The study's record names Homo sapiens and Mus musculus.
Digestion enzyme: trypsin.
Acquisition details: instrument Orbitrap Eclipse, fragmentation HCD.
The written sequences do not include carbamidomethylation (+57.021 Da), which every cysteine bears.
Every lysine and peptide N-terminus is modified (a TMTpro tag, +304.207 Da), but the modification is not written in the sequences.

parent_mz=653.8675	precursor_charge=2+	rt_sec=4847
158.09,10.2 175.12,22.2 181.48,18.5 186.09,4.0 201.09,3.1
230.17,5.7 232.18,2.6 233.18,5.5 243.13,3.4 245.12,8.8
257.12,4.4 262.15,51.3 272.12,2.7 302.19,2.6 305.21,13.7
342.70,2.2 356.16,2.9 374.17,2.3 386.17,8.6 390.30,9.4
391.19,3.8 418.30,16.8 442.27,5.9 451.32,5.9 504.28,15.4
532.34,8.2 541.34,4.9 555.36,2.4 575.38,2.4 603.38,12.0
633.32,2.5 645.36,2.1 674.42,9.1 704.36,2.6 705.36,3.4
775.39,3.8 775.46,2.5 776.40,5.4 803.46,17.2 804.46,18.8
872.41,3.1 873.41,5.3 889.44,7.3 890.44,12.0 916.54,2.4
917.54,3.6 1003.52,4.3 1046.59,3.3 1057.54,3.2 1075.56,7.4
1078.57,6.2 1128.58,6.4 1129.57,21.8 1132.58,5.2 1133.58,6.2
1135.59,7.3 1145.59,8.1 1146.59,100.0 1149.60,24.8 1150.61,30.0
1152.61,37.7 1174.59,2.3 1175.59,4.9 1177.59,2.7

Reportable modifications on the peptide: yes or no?
Modifications to report: none.

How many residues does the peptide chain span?
It has 9 residues.

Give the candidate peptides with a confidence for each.
INAAEIESR
Estimated probability: 0.99
Lower-ranked matches: none

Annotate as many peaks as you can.
158.09 = y1-NH3 | 175.12 = y1 | 245.12 = y2-NH3 | 257.12 = int NAA | 262.15 = y2 | 272.12 = int AAE | 305.21 = whole tag | 374.17 = y3-NH3 | 386.17 = int NAAE | 390.30 = a1 | 391.19 = y3 | 418.30 = b1 | 504.28 = y4 | 532.34 = b2 | 575.38 = a3 | 603.38 = b3 | 633.32 = y5 | 674.42 = b4 | 704.36 = y6 | 775.39 = y7 | 775.46 = a5 | 803.46 = b5 | 872.41 = y8-NH3 | 889.44 = y8 | 916.54 = b6